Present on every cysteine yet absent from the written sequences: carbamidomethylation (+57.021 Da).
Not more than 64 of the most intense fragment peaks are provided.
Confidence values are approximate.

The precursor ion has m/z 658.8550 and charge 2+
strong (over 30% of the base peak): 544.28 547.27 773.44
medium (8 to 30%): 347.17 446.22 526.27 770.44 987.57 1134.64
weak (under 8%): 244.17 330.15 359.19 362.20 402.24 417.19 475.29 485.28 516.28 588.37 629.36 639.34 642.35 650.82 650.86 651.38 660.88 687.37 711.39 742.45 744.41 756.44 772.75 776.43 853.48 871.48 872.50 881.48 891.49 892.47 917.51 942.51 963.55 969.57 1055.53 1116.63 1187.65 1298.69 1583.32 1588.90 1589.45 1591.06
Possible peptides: {"NQSK[+86.0368]LLVGDEK": "40%", "anything else": "60%"}
Measured neutral mass: 1315.695 Da
Explained peaks: 330.15 (b3); 485.28 (y8-18^2+); 516.28 (a4); 526.27 (b4-18); 544.28 (b4); 547.27 (y5); 639.34 (b5-18); 642.35 (y6-18); 770.44 (b6); 773.44 (y7); 969.57 (y8-18); 987.57 (y8)

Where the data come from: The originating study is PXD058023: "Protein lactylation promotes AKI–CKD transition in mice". The analysed material came from Mus musculus. The sample: material: kidney. The sample was digested using trypsin. The instrument was timsTOF Pro. Processing: isotope clusters collapsed and converted to charge 1; other peaks left as measured.